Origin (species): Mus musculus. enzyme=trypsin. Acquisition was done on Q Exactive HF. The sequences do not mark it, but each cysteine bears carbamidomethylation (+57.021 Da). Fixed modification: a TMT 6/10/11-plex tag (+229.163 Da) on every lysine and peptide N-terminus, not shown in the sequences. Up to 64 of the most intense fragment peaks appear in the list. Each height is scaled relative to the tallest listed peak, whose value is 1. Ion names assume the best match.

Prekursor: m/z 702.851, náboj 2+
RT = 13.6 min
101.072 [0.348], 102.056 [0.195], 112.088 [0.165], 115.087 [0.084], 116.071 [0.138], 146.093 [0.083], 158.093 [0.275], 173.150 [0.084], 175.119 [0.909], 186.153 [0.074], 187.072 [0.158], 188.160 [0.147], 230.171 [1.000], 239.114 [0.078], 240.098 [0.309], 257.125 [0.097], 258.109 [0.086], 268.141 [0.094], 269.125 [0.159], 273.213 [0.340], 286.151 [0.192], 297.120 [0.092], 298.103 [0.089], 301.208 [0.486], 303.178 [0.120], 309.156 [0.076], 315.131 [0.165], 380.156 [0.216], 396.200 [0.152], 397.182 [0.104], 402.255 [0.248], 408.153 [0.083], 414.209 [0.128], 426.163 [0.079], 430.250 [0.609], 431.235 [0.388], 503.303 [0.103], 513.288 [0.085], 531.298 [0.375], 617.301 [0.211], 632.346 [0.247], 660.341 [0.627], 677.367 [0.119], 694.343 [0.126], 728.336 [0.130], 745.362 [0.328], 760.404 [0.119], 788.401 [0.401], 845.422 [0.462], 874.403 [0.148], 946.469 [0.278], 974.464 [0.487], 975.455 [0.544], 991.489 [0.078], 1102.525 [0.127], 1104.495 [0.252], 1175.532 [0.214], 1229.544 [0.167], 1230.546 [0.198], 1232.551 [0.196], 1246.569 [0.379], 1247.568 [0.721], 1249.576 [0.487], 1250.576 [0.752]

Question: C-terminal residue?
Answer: Arginine, R.

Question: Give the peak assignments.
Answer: 175.119 [y1+], 303.178 [y2+], 431.235 [y3+], 617.301 [y5+], 309.156 [y5++], 745.362 [y6+], 874.403 [y7+], 975.455 [y8+], 1104.495 [y9+], 301.208 [b1+], 430.250 [b2+], 531.298 [b3+], 660.341 [b4+], 788.401 [b5+], 845.422 [b6+], 974.464 [b7+], 1102.525 [b8+], 158.093 [y1-NH3+], 286.151 [y2-NH3+], 414.209 [y3-NH3+], 728.336 [y6-NH3+], 513.288 [b3-H2O+], 273.213 [a1+], 402.255 [a2+], 503.303 [a3+], 632.346 [a4+], 760.404 [a5+], 946.469 [a7+], 694.343 [precursor-NH3++], 187.072 [internal GE], 240.098 [internal EQ-H2O], 257.125 [internal QQ], 258.109 [internal EQ], 297.120 [internal EQG-H2O], 315.131 [internal EQG], 101.072 [immonium Q], 102.056 [immonium E], 112.088 [immonium R-NH3], 230.171 [cleaved tag]

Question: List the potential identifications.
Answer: AETEQGEQQR (confidence 99%)

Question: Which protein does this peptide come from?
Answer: Plectin (Plec, Q9QXS1), residues 1865 to 1874.

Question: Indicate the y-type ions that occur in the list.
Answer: y1, y2, y3, y5, y6, y7, y8 and y9.

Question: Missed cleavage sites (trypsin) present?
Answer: No missed cleavages.